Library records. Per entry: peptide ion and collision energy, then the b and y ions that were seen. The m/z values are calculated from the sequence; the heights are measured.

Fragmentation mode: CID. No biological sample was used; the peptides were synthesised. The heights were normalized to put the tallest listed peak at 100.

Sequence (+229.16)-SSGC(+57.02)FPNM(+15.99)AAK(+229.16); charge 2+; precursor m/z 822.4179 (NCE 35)
Mz=317.202 rel_int=14 label=b1
Mz=376.276 rel_int=51 label=y1
Mz=390.218 rel_int=1 label=y5(2+)
Mz=404.234 rel_int=10 label=b2
Mz=447.313 rel_int=26 label=y2
Mz=461.256 rel_int=10 label=b3
Mz=512.278 rel_int=3 label=y7(2+)
Mz=518.350 rel_int=15 label=y3
Mz=620.804 rel_int=4 label=y9(2+)
Mz=621.286 rel_int=30 label=b4
Mz=664.320 rel_int=12 label=y10(2+)
Mz=665.385 rel_int=11 label=y4
Mz=768.355 rel_int=100 label=b5
Mz=779.428 rel_int=12 label=y5
Mz=865.408 rel_int=3 label=b6
Mz=876.481 rel_int=61 label=y6
Mz=979.451 rel_int=17 label=b7
Mz=1023.549 rel_int=17 label=y7
Mz=1126.486 rel_int=13 label=b8
Mz=1183.580 rel_int=7 label=y8
Mz=1197.523 rel_int=23 label=b9
Mz=1240.602 rel_int=8 label=y9
Mz=1268.560 rel_int=29 label=b10
Mz=1327.634 rel_int=18 label=y10

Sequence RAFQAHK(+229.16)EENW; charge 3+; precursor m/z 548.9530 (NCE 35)
Mz=188.111 rel_int=11 label=b3(2+)
Mz=205.097 rel_int=7 label=y1
Mz=252.140 rel_int=4 label=b4(2+)
Mz=319.140 rel_int=14 label=y2
Mz=356.188 rel_int=14 label=b6(2+)
Mz=375.214 rel_int=4 label=b3
Mz=448.183 rel_int=11 label=y3
Mz=467.745 rel_int=7 label=y5(2+)
Mz=503.272 rel_int=18 label=b4
Mz=534.817 rel_int=100 label=b7(2+)
Mz=536.275 rel_int=39 label=y6(2+)
Mz=571.793 rel_int=11 label=y7(2+)
Mz=574.310 rel_int=18 label=b5
Mz=599.338 rel_int=29 label=b8(2+)
Mz=663.859 rel_int=57 label=b9(2+)
Mz=709.357 rel_int=7 label=y9(2+)
Mz=711.369 rel_int=11 label=b6
Mz=720.881 rel_int=46 label=b10(2+)
Mz=744.875 rel_int=21 label=y10(2+)
Mz=934.483 rel_int=11 label=y5

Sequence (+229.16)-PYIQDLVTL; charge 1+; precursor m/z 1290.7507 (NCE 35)
Mz=490.286 rel_int=8 label=b2
Mz=603.370 rel_int=9 label=b3
Mz=731.429 rel_int=9 label=b4
Mz=846.456 rel_int=56 label=b5
Mz=959.540 rel_int=53 label=b6
Mz=1058.608 rel_int=100 label=b7
Mz=1159.656 rel_int=42 label=b8